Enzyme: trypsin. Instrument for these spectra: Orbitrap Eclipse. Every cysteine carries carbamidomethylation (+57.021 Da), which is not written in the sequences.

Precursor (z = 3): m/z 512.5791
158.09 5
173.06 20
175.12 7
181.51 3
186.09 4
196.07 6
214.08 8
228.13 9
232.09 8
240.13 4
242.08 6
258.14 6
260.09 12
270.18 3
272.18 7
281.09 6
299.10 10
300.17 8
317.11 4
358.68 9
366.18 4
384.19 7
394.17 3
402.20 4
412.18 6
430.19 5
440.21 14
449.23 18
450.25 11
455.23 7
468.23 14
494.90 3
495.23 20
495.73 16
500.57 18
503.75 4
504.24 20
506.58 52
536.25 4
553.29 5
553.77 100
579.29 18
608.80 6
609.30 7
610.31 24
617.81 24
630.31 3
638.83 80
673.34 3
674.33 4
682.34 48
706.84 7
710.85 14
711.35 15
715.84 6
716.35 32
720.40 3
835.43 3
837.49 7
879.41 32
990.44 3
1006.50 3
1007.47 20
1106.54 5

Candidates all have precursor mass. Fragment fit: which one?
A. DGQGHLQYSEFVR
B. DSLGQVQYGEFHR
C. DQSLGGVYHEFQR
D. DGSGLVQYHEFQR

Option D: DGSGLVQYHEFQR. The b and y ion matches total 4 for A, 2 for B, 8 for C and 19 for D.

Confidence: high
Fragment annotation:
  175.12 y1+
  450.25 y3+
  579.29 y4+
  716.35 y5+
  358.68 y5++
  879.41 y6+
  440.21 y6++
  1007.47 y7+
  504.24 y7++
  1106.54 y8+
  553.77 y8++
  610.31 y9++
  638.83 y10++
  682.34 y11++
  455.23 y11+++
  710.85 y12++
  173.06 b2+
  260.09 b3+
  317.11 b4+
  430.19 b5+
  158.09 y1-NH3+
  990.44 y7-NH3+
  495.23 y7-H2O++
  495.73 y7-NH3++
  630.31 y10-NH3++
  673.34 y11-H2O++
  242.08 b3-H2O+
  299.10 b4-H2O+
  412.18 b5-H2O+
  232.09 a3+
  402.20 a5+
  506.58 precursor-H2O+++
  228.13 internal VQ
  240.13 internal SGL-H2O
  258.14 internal SGL
  270.18 internal GLV
  711.35 y12++ isotope